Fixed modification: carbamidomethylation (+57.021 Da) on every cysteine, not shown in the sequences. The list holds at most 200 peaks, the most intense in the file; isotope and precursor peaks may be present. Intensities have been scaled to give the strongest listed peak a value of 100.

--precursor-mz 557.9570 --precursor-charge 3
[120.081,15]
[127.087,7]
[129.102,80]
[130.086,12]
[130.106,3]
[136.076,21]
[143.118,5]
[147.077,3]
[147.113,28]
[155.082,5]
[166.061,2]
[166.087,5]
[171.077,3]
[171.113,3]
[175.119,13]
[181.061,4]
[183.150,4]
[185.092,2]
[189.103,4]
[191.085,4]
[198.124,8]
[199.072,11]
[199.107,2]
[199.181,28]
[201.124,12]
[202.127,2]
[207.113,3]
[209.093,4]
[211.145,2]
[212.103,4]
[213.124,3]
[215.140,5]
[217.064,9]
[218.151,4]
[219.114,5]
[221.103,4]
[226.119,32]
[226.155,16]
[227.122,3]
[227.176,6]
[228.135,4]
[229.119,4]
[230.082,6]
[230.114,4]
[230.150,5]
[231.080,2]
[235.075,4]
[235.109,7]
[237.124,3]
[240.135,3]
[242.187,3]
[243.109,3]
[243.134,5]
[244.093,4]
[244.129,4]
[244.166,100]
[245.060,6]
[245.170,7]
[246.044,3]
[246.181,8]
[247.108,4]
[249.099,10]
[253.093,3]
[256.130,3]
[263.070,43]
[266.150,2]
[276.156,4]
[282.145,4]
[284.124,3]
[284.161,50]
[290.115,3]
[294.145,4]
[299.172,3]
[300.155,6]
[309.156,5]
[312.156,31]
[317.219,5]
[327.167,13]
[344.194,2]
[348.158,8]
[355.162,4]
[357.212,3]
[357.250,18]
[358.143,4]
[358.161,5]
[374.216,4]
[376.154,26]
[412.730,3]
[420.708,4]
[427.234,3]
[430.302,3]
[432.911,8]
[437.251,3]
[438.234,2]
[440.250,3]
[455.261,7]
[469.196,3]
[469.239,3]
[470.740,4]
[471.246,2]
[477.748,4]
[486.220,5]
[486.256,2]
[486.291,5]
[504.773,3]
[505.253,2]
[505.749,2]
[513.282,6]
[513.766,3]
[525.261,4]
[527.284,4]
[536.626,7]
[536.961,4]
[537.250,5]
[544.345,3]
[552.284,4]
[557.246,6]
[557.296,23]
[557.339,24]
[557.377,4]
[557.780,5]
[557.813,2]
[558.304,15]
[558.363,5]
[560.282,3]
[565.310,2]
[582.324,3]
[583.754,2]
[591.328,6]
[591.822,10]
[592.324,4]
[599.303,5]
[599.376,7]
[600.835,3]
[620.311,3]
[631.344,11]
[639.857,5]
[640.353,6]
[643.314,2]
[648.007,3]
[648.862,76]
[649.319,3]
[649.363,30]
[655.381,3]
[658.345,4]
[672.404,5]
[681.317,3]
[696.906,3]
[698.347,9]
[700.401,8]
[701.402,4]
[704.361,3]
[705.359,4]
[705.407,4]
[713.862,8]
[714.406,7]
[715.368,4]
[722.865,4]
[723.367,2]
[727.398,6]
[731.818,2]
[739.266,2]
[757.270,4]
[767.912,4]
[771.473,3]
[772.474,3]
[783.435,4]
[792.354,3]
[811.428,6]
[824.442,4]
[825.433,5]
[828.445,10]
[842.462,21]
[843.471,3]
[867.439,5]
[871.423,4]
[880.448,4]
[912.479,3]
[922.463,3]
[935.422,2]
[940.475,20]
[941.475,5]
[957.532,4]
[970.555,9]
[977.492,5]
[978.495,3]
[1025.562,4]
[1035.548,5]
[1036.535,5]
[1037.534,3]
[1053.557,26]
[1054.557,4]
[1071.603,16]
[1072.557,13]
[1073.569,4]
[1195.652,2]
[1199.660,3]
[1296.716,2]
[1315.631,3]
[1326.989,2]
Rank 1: M(+15.99)DIPQTKQDLELPK (confidence 99%)
Elemental formula: C72H122N18O25S; Theoretical neutral mass: 1670.8549 Da; Bonds covered: 12 of 13; From protein: Glycodelin (PAEP, P09466); Protein positions: 19-32; Neutral mass: 1670.849 Da; Order taken from the database: M1-D2
Peaks accounted for: 129.102 y1-H2O, 130.086 y1-NH3, 130.106 y1-H2O iso1, 147.113 y1, 199.072 b2-CH4SO, 226.155 y2-H2O, 235.075 a2, 244.166 y2, 245.060 b2-H2O, 245.170 y2 iso1, 263.070 b2, 309.156 internal PQT-H2O, 312.156 b3-CH4SO, 327.167 internal PQT, 348.158 a3, 357.250 y3, 358.143 b3-H2O, 358.161 internal DLE, 376.154 b3, 412.730 y7-H2O++, 432.911 y11+++, 440.250 internal IPQT, 455.261 internal PQTK, 471.246 internal DLEL, 486.220 internal QDLE, 486.291 y4, 536.626 precursor-CH4SO+++, 536.961 precursor-CH4SO+++ iso1, 537.250 b9++, 552.284 precursor-NH3+++, 591.328 y10-H2O++, 591.822 y10-NH3++, 592.324 y10-NH3++ iso1, 599.376 y5, 639.857 y11-H2O++, 640.353 y11-NH3++, 648.862 y11++, 649.363 y11++ iso1, 698.347 internal PQTKQD, 705.407 y12++, 714.406 y6, 825.433 y7-NH3, 842.462 y7, 843.471 y7 iso1, 970.555 y8, 1071.603 y9, 1199.660 y10, 1296.716 y11, 1315.631 b11

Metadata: Sample from Homo sapiens. The sample: clinical group: histologically normal; time: fetal; material: gut; extract: basic reversed-phase peptide fractionation; method: basic reversed-phase fractionation, LTQ Orbitrap Elite; fraction: 04. Note that fragmentation was by HCD.